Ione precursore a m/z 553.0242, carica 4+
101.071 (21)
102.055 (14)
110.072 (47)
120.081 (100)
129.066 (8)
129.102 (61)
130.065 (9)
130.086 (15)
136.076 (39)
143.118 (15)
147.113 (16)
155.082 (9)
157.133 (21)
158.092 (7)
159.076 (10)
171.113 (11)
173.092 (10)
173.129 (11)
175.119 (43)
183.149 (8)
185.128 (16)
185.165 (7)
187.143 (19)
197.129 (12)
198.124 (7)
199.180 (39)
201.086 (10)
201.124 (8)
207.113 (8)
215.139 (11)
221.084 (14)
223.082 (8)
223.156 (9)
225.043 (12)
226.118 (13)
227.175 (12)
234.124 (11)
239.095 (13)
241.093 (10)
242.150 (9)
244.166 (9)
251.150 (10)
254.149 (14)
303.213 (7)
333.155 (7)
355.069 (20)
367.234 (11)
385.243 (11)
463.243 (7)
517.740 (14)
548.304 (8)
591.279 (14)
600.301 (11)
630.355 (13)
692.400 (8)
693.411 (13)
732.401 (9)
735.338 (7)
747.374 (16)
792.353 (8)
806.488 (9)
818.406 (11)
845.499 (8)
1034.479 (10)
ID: IIGTLQN(+0.98)SAEFSEAFHC(+57.02)RK
Reliability: 90%
Next best: IIGTLQ(+0.98)NSAEFSEAFHC(+57.02)RK (prob. 10%)
Positional isomers that this scan does not fully resolve.
Modifications: deamidation on N7 and carbamidomethylation on C17
Precursor mass error: +2.0 ppm
Backbone bonds with an ion: 11 of 18
Organism: Homo sapiens
Residues whose order the peaks leave open: G3-T4, L5-Q6, N7-E10, S12-E13
Identified fragments under the best match: [(120.081, "F immonium"), (129.102, "y(1)-H2O+"), (110.072, "H immonium"), (199.180, "a(2)+"), (101.071, "Q immonium"), (147.113, "y(1)+"), (747.374, "y(5)+"), (130.086, "y(1)-NH3+"), (102.055, "E immonium"), (517.740, "y(8)++"), (591.279, "y(9)++"), (227.175, "b(2)+"), (600.301, "y(4)+"), (818.406, "y(6)+"), (385.243, "b(4)+"), (367.234, "b(4)-H2O+"), (1034.479, "y(8)+"), (792.353, "y(13)++"), (303.213, "y(2)+"), (463.243, "y(3)+")]

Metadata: Sample from Homo sapiens. Experimental condition: material: primary fibroblasts; treatment: interleukin 1-beta; extract: cytoplasmic fraction; method: Q Exactive, data-dependent, label-free. The proteins had been digested by trypsin. Fragmented using HCD.